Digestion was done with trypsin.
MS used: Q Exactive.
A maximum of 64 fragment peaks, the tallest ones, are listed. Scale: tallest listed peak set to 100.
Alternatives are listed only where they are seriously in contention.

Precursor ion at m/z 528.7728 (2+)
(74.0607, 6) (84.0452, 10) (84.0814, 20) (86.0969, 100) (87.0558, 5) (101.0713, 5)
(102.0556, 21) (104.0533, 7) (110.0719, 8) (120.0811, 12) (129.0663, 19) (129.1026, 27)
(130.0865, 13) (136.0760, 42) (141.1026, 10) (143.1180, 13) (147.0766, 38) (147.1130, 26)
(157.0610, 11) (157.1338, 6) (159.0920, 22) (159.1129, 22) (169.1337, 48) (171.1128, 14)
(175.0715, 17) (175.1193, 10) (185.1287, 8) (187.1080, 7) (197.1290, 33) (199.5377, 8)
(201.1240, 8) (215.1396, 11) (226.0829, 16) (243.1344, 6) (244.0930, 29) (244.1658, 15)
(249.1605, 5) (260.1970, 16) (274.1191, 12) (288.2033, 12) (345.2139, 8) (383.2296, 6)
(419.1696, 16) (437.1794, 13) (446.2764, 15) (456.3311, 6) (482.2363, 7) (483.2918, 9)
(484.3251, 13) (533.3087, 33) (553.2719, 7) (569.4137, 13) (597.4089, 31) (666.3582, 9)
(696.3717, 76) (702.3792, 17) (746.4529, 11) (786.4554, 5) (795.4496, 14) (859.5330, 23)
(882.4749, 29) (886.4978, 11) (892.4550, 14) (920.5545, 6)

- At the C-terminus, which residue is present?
  Residue: lysine (K).

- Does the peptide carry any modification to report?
  No, none to report.

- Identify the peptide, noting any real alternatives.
  #1 SSSVYSWLK - 0.99

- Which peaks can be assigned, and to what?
  Imm-K-NH3 84.0814 | Imm-L/I 86.0969 | y1-H2O 129.1026 | y1-NH3 130.0865 | Imm-Y 136.0760 | a2 147.0766 | y1 147.1130 | b2-H2O 157.0610 | Imm-W 159.0920 | internal-SV-CO 159.1129 | b2 175.0715 | internal-SV 187.1080 | b3-H2O 244.0930 | y2 260.1970 | internal-SW 274.1191 | internal-YSW-H2O 419.1696 | internal-YSW 437.1794 | y3 446.2764 | y4 533.3087 | y5 696.3717 | y7 882.4749

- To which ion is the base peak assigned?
  The m/z 86.0969 peak is Imm-L/I, meaning the immonium ion of leucine or isoleucine.

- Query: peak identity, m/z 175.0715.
  It is b2 at m/z 175.0715: the first 2 residues (SS), charge 1+.

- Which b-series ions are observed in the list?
  b2.

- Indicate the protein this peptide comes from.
  Uncharacterized protein (FUT82_09900, A0AAE6M733, Treponema phagedenis), residues 248 to 256; it is shared, with other genes numbering 1.